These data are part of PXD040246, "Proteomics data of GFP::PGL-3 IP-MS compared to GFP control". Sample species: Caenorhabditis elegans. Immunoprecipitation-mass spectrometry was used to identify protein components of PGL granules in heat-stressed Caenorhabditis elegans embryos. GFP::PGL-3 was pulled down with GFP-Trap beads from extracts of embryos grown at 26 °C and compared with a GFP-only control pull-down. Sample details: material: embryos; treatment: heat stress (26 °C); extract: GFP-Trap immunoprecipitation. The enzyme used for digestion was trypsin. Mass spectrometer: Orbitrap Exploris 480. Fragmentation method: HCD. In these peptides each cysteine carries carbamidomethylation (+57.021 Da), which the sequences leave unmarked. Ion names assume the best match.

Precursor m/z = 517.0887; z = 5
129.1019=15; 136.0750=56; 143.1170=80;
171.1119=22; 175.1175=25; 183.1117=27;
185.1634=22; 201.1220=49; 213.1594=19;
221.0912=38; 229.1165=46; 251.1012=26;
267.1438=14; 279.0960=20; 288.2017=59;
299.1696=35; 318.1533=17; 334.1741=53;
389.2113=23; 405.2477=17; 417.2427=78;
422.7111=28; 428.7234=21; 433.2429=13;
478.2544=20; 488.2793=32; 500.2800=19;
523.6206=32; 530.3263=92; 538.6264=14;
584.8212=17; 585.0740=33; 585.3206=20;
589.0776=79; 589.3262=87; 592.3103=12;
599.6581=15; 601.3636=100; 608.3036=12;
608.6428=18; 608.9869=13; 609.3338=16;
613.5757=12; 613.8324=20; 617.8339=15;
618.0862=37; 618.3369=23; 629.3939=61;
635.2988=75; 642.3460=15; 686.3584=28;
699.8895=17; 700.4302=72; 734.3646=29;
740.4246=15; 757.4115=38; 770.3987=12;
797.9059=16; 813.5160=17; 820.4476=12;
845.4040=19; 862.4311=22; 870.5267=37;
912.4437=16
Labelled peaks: 175.1175 -> y1, 288.2017 -> y2, 417.2427 -> y3, 530.3263 -> y4, 629.3939 -> y5, 870.5267 -> y7, 699.8895 -> y12++, 229.1165 -> b2, 592.3103 -> b10++, 608.9869 -> b16+++, 740.4246 -> y6-NH3, 201.1220 -> a2, 299.1696 -> int. GIQ
Putative IDs:
1) IDPNKHLEHVVEKDGIQVIELR: 0.90
Matched intensity: 26%
Bonds covered: 9 of 21
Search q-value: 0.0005
Source protein: Fatty acid synthase (fasn-1, P91871)
Protein positions: 1104-1125
Protein's organism: Caenorhabditis elegans
Measured neutral mass: 2580.407 Da
Stretches of unproven order: I1-D2, P3-V10, V11-G15